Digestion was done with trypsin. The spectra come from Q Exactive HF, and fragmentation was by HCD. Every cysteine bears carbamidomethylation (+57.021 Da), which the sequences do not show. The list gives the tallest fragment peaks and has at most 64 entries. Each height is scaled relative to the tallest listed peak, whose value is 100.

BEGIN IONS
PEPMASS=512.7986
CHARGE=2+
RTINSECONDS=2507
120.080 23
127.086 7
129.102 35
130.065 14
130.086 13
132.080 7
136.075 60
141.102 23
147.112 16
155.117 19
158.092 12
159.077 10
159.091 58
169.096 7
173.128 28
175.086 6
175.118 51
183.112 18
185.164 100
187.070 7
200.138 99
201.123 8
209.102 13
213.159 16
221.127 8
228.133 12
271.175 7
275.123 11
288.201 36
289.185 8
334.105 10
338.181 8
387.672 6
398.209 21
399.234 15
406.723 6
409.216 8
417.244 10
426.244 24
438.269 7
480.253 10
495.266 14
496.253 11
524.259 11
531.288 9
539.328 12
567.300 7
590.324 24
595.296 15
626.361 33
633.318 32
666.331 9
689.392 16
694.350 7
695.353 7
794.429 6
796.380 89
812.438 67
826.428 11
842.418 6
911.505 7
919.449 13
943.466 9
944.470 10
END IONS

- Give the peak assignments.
  a2: 185.164
y2-H2O: 200.138
y7: 812.438
immonium W: 159.091
y1-H2O: 129.102
y6: 626.361
y4: 426.244
y7-NH3++: 398.209
b2: 213.159
y1: 147.112
b3: 399.234
y1-NH3: 130.086
y5: 539.328
internal WSIH: 524.259
y2-NH3: 201.123
y3: 289.185
internal SIH: 338.181
y4-NH3: 409.216
y8: 911.505
y3-H2O: 271.175
y7++: 406.723
y7-H2O: 794.429

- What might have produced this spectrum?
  {"LVWSIHAAK": "firm, 99%"}

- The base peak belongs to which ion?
  At m/z 185.164 the ion is a2, which denotes the first 2 residues (LV), charge 1+, minus CO.

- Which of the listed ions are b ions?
  b2 and b3.